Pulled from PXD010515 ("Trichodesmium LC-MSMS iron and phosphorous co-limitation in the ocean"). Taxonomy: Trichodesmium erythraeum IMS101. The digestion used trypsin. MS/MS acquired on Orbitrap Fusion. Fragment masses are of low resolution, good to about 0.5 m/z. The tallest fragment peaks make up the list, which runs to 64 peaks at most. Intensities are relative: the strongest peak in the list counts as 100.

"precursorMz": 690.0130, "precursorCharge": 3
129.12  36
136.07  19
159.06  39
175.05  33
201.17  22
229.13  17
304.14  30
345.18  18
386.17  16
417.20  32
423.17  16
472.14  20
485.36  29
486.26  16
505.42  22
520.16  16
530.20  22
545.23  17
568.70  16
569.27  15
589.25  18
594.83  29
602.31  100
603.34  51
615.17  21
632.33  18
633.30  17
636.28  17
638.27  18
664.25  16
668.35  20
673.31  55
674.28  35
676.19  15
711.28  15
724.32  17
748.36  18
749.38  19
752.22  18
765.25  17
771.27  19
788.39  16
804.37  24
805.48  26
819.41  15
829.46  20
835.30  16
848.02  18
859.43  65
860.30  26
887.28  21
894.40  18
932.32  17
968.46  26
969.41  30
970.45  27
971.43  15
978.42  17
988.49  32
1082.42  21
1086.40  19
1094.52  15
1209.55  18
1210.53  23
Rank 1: KQFYSGEGAIQWAGEAVAR - 99%
PTMs: none
Molecular formula: C93H138N26O28
From protein: Protein splicing site (Tery_0425, Q119D9)
Location: 478-496
Species: Trichodesmium erythraeum
Measured neutral mass: 2067.017 Da
Order not shown by the fragments: K1-Q2, F3-G6, E7-A9, I10-Q11, E15-A16, V17-A18
Peak identities:
- b2^2+, 129.12
- Imm-Y, 136.07
- Imm-W, 159.06
- y1, 175.05
- a2 or y2-NH3, 229.13
- y3, 345.18
- b3-H2O, 386.17
- y5, 545.23
- y6, 602.31
- y6 13C, 603.34
- b5-H2O, 636.28
- y7, 673.31
- b6, 711.28
- y8, 859.43
- y8 13C, 860.30
- b9, 968.46
- b11, 1209.55